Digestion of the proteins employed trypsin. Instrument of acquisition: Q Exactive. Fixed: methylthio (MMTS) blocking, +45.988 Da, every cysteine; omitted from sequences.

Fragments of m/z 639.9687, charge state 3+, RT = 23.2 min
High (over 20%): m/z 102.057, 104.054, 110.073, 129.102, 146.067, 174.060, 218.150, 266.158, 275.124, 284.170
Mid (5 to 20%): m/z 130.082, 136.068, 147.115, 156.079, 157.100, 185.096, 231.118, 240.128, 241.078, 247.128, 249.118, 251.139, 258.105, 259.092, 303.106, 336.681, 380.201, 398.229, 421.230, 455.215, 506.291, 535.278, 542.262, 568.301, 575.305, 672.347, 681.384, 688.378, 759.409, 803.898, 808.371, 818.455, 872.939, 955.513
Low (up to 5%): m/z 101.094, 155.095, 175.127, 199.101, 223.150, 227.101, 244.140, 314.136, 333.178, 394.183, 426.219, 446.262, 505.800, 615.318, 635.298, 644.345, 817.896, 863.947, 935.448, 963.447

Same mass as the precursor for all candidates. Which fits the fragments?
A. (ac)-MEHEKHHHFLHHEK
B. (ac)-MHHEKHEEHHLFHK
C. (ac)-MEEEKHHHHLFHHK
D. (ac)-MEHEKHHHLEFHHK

C fits best. Matching b and y ions: 4 for A, 6 for B, 11 for C and 7 for D.

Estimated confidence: 0.99
Annotated peaks:
m/z 110.073: immonium H
m/z 129.102: y1-H2O
m/z 146.067: a1
m/z 104.054: immonium M
m/z 102.057: immonium E
m/z 174.060: b1
m/z 284.170: y2
m/z 147.115: y1
m/z 818.455: y6
m/z 303.106: b2
m/z 421.230: y3
m/z 681.384: y5
m/z 872.939: y13 2+
m/z 568.301: y4
m/z 955.513: y7
m/z 615.318: y9 2+